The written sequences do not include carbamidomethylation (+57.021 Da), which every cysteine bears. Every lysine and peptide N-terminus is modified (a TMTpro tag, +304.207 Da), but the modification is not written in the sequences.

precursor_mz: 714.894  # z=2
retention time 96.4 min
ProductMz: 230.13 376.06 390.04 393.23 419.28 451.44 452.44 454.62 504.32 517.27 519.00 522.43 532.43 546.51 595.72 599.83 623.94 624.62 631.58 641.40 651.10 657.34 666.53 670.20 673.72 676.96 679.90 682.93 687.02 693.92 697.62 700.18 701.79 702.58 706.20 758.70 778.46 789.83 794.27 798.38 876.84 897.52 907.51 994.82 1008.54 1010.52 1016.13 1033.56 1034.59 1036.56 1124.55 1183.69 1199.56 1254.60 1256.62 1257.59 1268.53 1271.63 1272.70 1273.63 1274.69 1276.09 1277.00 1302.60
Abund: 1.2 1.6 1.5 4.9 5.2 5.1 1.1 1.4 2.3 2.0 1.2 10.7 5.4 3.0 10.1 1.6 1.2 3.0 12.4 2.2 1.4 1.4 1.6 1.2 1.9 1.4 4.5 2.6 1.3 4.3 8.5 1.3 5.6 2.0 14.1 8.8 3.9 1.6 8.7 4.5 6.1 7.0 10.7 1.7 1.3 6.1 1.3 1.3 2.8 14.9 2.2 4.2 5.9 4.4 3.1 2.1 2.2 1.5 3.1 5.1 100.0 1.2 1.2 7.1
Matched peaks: 393.23 is y3, 419.28 is b1, 522.43 is y4, 532.43 is b2, 631.58 is b3, 706.20 is precursor-H2O++, 778.46 is b4, 798.38 is y6, 897.52 is y7, 907.51 is b5, 1010.52 is y8, 1036.56 is b6, 1183.69 is b7, 1254.60 is b8
Hits:
#1 NLVFEEFAR: 0.99
Modifications: only the fixed ones; Molecular formula: C60[13C]7H102N14[15N]2O18; Intensity explained: 31%; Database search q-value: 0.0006; From protein: S-arrestin (Sag, P20443); Protein positions: 373-381; Species: Mus musculus; Observed mass: 1427.773 Da; Peptide ends: one end was not made by the enzyme

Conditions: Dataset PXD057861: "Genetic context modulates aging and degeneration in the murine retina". Sample from Mus musculus. Conditions of this sample: material: retina; mixed conditions: nine mouse strains at 4, 12 and 18 months, both sexes, plus pooled carrier channel. Digestion was done with trypsin. Peptides were fragmented with CID and the spectra were recorded on Orbitrap Eclipse. The fragment scans are low resolution (about ±0.5 m/z).